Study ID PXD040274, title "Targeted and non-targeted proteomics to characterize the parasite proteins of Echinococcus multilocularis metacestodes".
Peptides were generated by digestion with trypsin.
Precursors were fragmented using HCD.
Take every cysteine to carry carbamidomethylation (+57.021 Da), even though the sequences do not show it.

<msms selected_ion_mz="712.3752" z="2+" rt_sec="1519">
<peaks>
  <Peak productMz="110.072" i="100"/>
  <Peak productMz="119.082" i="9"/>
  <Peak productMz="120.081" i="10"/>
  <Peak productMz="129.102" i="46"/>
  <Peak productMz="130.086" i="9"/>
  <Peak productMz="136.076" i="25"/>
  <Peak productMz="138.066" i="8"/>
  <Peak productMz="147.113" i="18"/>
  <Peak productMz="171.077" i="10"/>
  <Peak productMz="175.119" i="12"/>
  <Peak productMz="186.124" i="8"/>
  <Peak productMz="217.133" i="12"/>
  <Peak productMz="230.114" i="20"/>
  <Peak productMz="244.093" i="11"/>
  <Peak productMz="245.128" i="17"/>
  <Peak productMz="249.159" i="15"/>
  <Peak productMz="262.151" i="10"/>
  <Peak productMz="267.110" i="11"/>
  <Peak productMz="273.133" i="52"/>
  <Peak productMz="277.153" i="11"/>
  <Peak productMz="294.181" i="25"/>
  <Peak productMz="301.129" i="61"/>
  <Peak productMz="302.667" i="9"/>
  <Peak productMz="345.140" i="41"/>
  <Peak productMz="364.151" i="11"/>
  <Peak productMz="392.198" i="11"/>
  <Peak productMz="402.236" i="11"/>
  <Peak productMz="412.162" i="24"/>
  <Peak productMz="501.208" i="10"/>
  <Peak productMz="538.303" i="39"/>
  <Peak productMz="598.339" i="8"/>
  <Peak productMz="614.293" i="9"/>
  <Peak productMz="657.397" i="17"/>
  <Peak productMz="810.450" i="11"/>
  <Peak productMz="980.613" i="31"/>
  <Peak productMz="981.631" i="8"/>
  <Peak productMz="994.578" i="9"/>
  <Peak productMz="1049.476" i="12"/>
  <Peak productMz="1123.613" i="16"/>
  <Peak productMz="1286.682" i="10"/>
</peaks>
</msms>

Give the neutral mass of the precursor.
The expression (m/z − 1.00728) × 2 evaluates to 1422.736 Da.

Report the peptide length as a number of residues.
It contains 12 residues.

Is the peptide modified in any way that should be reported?
Negative.

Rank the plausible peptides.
{"HYEALSGKPFFK": "99%"}

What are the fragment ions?
m/z 147.11: y1+
m/z 294.18: y2+
m/z 538.30: y4+
m/z 810.45: y7+
m/z 994.58: y9+
m/z 1123.61: y10+
m/z 1286.68: y11+
m/z 301.13: b2+
m/z 501.21: b4+
m/z 614.29: b5+
m/z 129.10: y1-H2O+
m/z 130.09: y1-NH3+
m/z 277.15: y2-NH3+
m/z 412.16: b3-H2O+
m/z 273.13: a2+
m/z 186.12: internal GK
m/z 217.13: internal PF-CO
m/z 245.13: internal PF
m/z 364.15: internal YEA
m/z 392.20: internal PFF
m/z 110.07: imm. H
m/z 120.08: imm. F
m/z 136.08: imm. Y

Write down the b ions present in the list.
b2, b4 and b5.